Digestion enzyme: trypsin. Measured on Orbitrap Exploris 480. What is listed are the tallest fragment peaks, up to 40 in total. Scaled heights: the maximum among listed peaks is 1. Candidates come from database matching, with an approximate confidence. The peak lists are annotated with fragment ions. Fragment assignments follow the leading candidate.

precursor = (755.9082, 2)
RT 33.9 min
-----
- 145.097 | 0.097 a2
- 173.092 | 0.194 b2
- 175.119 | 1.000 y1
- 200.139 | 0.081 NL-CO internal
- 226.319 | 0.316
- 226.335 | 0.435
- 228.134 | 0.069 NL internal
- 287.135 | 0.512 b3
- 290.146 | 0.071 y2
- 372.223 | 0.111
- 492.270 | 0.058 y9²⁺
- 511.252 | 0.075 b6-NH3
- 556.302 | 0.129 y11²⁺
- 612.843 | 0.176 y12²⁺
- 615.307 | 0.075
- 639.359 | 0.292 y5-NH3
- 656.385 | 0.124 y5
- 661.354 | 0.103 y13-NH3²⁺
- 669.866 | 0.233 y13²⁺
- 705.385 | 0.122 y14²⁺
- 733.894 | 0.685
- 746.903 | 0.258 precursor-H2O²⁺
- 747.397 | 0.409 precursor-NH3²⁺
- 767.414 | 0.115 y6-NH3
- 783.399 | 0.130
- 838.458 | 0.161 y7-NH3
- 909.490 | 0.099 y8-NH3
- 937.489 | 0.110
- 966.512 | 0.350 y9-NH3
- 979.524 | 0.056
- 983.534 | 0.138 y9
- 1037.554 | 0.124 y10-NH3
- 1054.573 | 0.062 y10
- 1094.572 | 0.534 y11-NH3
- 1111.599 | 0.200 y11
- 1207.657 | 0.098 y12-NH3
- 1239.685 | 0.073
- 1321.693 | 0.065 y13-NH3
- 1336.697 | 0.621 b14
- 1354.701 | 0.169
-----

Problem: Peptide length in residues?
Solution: 15 residues long.

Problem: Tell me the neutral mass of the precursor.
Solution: The m/z less the proton mass (1.00728), all multiplied by 2, is 1509.802 Da.

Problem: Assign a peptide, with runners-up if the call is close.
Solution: {"TANLGAGAAQPLRDR": "99%"}

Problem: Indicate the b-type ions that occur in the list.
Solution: b2, b3 and b14.

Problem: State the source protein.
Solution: Apolipoprotein E (Apoe, P02650), residues 202 to 216 (shared; other genes: 1).